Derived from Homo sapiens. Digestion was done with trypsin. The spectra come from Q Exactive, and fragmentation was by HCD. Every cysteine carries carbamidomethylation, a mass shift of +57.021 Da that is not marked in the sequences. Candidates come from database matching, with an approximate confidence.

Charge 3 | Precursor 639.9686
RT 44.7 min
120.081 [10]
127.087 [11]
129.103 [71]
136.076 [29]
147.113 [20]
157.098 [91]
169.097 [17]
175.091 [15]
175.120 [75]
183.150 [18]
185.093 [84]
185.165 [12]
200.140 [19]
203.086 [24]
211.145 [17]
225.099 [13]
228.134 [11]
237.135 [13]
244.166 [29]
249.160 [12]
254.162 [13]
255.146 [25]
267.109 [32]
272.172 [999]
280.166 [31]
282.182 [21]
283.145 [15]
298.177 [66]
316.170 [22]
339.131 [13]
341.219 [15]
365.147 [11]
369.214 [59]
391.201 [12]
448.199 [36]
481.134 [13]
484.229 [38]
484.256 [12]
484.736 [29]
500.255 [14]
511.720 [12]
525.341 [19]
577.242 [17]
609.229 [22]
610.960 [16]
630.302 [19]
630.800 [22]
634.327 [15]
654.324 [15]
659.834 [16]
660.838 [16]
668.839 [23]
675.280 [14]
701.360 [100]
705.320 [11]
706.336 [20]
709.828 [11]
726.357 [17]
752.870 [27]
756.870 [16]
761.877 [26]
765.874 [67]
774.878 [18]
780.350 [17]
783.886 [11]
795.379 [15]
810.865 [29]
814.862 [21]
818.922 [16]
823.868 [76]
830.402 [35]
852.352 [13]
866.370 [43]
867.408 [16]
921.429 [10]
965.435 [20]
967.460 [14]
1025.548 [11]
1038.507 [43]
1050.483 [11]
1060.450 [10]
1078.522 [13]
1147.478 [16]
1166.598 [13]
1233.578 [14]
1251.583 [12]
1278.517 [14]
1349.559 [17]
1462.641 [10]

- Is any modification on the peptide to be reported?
  Yes. To report: phosphorylation on S14.

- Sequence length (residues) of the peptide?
  It has 18 residues.

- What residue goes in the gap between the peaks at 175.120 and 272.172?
  A gap of 97.052 fits proline (P), residue mass 97.053.

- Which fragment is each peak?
  - 175.120: y1 +R
- 272.172: y2 +P
- 484.256: y4 +PD
- 709.828: y13^2+
- 810.865: y15^2+ +AM
- 867.408: y16^2+ +L
- 610.960: y17^3+ +P
- 185.093: b2 +SP
- 298.177: b3 +L
- 369.214: b4 +A
- 500.255: b5 +M
- 795.379: b8 +SHA
- 1038.507: b11 +SGV
- 1166.598: b12 +K
- 634.327: b13^2+ +T
- 823.868: b16^2+ +S[Phospho]PD
- 254.162: y2-18
- 255.146: y2-17
- 654.324: y6-98
- 1025.548: y10-98
- 660.838: y13-98^2+
- 726.357: y14-98^2+
- 761.877: y15-98^2+
- 280.166: b3-18
- 706.336: b7-18
- 921.429: b10-18
- 668.839: b14-98^2+
- 774.878: b16-98^2+
- 814.862: b16-18^2+
- 157.098: a2
- 341.219: a4
- 175.091: int. AM-28
- 183.150: int. PL-28
- 203.086: int. AM
- 211.145: int. PL
- 225.099: int. SH
- 282.182: int. PLA
- 316.170: int. LAM
- 481.134: int. TS[Phospho]PD

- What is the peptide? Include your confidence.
  SPLAMSHASGVKTS[Phospho]PDPR
Confidence: 95%